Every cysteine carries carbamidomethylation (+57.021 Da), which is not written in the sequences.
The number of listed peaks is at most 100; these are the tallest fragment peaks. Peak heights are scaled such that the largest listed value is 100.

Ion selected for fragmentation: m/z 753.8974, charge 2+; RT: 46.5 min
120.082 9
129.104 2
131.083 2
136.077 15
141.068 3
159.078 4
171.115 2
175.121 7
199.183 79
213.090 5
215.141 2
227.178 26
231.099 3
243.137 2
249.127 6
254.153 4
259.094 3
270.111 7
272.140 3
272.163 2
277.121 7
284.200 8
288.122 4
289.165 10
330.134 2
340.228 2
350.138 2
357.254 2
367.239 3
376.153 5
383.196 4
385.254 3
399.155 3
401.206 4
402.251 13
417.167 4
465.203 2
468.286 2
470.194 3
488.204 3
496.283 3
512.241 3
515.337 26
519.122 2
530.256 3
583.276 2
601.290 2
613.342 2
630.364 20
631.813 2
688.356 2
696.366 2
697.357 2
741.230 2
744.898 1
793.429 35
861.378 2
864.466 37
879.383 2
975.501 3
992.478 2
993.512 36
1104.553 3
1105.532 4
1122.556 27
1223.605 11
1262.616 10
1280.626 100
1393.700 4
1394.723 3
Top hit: IIGTEEAYDIINR
Reliability: firm, 99%
Molecular formula: C66H107N17O23
Theoretical neutral mass: 1505.7726 Da
Mass error: +5.1 ppm
Share of listed intensity explained: 87%
Peak labels:
mz,ion
131.083,int GT-CO
136.077,immonium Y
141.068,int GT-H2O
159.078,int GT
171.115,int IG
175.121,y1
199.183,a2
213.090,int TE-H2O
227.178,b2
231.099,int TE
254.153,int IGT-H2O
259.094,int EE
270.111,int GTE-H2O
272.140,y2-NH3
272.163,int IGT
284.200,b3
288.122,int GTE
289.165,y2
330.134,int EEA
350.138,int AYD
367.239,b4-H2O
401.206,int IGTE
402.251,y3
417.167,int GTEE
496.283,b5-H2O
515.337,y4
613.342,y5-NH3
630.364,y5
631.813,y11-H2O^2
688.356,y12-H2O^2
696.366,b7-H2O
697.357,y12^2
744.898,prec-H2O^2
793.429,y6
864.466,y7
975.501,y8-H2O
992.478,b9
993.512,y8
1104.553,y9-H2O
1122.556,y9
1223.605,y10
1262.616,y11-H2O
1280.626,y11
1393.700,y12

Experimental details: Species of origin: Homo sapiens. Fragmentation type: HCD.